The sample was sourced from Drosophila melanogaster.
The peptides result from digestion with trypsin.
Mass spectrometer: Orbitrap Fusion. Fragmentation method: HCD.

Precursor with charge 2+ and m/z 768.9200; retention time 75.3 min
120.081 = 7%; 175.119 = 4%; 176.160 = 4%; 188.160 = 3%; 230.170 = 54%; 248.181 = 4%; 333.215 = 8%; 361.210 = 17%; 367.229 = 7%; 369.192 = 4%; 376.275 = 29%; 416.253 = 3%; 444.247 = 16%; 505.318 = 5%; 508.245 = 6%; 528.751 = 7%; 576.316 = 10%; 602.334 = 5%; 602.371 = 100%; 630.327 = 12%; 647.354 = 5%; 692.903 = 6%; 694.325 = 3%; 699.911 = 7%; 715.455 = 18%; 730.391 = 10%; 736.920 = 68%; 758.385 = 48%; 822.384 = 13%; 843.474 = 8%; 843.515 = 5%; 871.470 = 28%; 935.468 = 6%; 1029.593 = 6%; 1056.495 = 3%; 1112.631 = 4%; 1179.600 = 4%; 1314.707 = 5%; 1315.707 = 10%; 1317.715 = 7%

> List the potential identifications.
[TMT6plex]-MM[Oxidation]WQIPEK[TMT6plex] (prob. 0.98)

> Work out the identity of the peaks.
230.170 is whole tag, 333.215 is a1, 361.210 is b1, 376.275 is y1, 444.247 is b2-64, 505.318 is y2, 508.245 is b2, 602.371 is y3, 630.327 is b3-64, 694.325 is b3, 715.455 is y4, 736.920 is parent-64^2+, 758.385 is b4-64, 822.384 is b4, 843.515 is y5, 871.470 is b5-64, 935.468 is b5, 1029.593 is y6, 1112.631 is y7-64

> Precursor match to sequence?
The deviation from the calculated m/z of 768.9196 is +0.6 ppm.

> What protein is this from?
Fatty acid synthase (FASN1, B7Z001), residues 1661 to 1668 (shared; other genes: 1).